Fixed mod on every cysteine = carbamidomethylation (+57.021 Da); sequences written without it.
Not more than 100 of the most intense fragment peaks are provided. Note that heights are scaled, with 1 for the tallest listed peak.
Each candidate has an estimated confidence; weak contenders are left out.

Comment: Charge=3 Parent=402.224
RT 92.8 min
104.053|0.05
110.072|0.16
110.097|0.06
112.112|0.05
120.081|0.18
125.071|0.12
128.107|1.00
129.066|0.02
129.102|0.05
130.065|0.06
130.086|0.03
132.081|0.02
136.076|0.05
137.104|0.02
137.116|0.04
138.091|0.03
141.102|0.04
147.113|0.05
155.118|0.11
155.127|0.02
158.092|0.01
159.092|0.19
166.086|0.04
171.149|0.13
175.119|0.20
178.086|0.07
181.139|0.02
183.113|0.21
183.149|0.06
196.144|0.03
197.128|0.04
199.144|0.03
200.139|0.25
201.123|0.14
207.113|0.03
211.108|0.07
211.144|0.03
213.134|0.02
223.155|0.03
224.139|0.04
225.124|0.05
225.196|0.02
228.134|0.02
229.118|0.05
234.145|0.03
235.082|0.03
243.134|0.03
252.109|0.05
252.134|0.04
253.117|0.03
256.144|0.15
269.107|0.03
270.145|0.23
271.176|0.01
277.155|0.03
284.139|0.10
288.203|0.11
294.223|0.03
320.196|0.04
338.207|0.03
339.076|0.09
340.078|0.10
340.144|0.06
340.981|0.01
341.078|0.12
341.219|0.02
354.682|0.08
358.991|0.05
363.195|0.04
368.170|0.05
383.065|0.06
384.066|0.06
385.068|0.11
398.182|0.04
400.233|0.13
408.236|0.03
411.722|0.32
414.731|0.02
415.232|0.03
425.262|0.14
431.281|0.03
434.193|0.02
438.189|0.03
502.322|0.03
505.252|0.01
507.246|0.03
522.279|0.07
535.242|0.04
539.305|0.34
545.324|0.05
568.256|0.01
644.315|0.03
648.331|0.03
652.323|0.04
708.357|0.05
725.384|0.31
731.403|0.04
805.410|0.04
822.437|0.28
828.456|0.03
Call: [Acetyl]-LNIPWNHIR
How sure: very high
Other contenders: -
Mods: acetylation on the N-terminus
Formula: C56H85N17O13
Theoretical neutral mass: 1203.6513 Da
Explained intensity: 56%
Neutral mass: 1203.650 Da
Order not shown by the fragments: L1-N2
Ion assignments: {"110.07": "immonium H", "128.11": "a(1)", "158.09": "y(1)-NH3", "159.09": "immonium W", "175.12": "y(1)", "183.15": "internal IP-CO", "200.14": "internal NI-CO", "211.14": "internal IP", "213.13": "y(3)++", "228.13": "internal NI", "252.11": "internal NH", "252.13": "b(2)-H2O", "253.12": "b(2)-NH3", "256.14": "internal PW-CO", "270.15": "b(2)", "271.18": "y(2)-NH3", "284.14": "internal PW", "288.20": "y(2)", "354.68": "y(5)-NH3++", "363.20": "y(5)++", "398.18": "internal PWN", "408.24": "y(3)-NH3", "411.72": "y(6)++", "425.26": "y(3)", "438.19": "internal WNH", "522.28": "y(4)-NH3", "535.24": "internal PWNH", "539.31": "y(4)", "708.36": "y(5)-NH3", "725.38": "y(5)", "805.41": "y(6)-NH3", "822.44": "y(6)"}

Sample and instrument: Biological source: Homo sapiens. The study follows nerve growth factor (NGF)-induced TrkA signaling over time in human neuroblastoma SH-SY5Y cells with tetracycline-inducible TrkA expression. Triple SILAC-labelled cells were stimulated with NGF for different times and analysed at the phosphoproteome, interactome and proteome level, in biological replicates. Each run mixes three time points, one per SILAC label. Conditions of this sample: strain: SH-SY5Y; material: cells; genotype: tetracycline-inducible TrkA expression, induced; treatment: NGF, unstimulated control (SILAC mix); method: Q Exactive, triple SILAC labelling; extract: whole proteome, fractionated; silac time points: 0, 24, 48 h; fraction: F8. The protease used was trypsin. These are HCD spectra.